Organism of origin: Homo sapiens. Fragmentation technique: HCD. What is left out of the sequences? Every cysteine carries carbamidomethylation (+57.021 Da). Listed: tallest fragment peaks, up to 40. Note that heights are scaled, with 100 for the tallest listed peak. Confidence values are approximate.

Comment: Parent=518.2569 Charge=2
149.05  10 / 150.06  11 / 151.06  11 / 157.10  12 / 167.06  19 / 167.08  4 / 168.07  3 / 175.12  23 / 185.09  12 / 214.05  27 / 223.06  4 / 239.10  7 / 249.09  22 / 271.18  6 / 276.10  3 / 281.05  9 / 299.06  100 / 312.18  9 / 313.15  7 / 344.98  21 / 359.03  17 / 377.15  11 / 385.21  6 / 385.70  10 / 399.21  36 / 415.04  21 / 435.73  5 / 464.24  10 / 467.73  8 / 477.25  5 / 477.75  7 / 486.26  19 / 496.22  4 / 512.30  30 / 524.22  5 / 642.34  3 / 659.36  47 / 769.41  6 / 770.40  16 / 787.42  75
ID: TM[+15.9949]QFISHR
Match confidence: 99%
Elemental formula: C44H70N14O13S | Calculated mass: 1034.4967 Da | Mass error: +2.4 ppm | Intensity explained: 54% | Protein: GTP-binding protein Rit1 (RIT1, Q92963) | Measured neutral mass: 1034.499 Da
Fragment assignments: y1 = 175.12, b2-CH4SO = 185.09, b2 = 249.09, int M[+15.9949]Q = 276.10, y2 = 312.18, b3-CH4SO = 313.15, b3 = 377.15, y6-H2O++ = 385.21, y6-NH3++ = 385.70, y3 = 399.21, y7-CH4SO++ = 435.73, y7++ = 467.73, parent-CH4SO++ = 486.26, a4 = 496.22, y4 = 512.30, b4 = 524.22, y5-NH3 = 642.34, y5 = 659.36, y6-H2O = 769.41, y6-NH3 = 770.40, y6 = 787.42